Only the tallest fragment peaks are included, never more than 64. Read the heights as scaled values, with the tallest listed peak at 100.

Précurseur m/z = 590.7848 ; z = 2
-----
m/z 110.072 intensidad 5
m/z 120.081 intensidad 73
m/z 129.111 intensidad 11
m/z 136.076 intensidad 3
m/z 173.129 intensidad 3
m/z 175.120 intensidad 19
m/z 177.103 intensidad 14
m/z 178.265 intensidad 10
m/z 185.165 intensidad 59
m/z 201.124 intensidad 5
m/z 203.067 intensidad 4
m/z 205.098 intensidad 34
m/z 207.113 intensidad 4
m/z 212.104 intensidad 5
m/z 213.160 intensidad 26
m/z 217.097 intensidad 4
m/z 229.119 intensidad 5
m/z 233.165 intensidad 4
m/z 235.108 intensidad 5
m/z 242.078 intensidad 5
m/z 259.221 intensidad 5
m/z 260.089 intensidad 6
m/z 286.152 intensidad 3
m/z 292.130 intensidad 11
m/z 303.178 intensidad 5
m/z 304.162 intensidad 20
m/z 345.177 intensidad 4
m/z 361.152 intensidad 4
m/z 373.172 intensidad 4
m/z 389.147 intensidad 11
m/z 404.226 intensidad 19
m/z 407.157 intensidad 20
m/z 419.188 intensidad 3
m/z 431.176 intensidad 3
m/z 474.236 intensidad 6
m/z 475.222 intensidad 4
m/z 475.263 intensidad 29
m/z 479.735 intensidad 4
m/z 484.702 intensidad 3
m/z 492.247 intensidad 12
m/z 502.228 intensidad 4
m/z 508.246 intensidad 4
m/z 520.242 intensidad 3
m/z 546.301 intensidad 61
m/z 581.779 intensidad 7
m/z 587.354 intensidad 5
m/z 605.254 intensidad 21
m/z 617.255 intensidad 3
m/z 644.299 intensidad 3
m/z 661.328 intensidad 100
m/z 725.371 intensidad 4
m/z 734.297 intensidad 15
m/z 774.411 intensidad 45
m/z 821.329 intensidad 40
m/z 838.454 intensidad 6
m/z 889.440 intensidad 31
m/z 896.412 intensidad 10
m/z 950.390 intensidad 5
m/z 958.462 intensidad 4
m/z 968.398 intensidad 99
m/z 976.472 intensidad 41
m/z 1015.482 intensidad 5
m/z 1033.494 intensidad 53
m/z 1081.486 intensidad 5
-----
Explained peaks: 120.081: imm(F) | 175.120: y1+ | 177.103: a2+ | 201.124: DL-CO internal | 203.067: SD internal | 205.098: b2+ | 229.119: DL internal | 242.078: GSD-H2O internal | 260.089: GSD internal | 286.152: y2-NH3+ | 292.130: b3+ | 303.178: y2+ | 373.172: GSDL internal | 389.147: b4-H2O+ | 404.226: y3+ | 407.157: b4+ | 431.176: SDLD internal | 475.263: y4+ | 479.735: y9-H2O++ | 492.247: a5+ | 502.228: b5-H2O+ | 508.246: y10-H2O++ | 520.242: b5+ | 546.301: y5+ | 581.779: parent-H2O++ | 617.255: b6-H2O+ | 644.299: y6-NH3+ | 661.328: y6+ | 774.411: y7+ | 889.440: y8+ | 958.462: y9-H2O+ | 976.472: y9+ | 1015.482: y10-H2O+ | 1033.494: y10+
Suggested sequence: FGSDLDAATQR
Est. probability: 99%
Mass error: +2.6 ppm; Share of listed intensity explained: 62%; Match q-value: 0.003; Order taken from the database: none

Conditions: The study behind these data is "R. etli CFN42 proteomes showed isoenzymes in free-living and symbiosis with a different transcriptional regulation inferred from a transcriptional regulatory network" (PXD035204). Sampled organism(s): Rhizobium etli CFN 42. Enzyme used for proteolysis: trypsin. Acquisition: HCD on LTQ.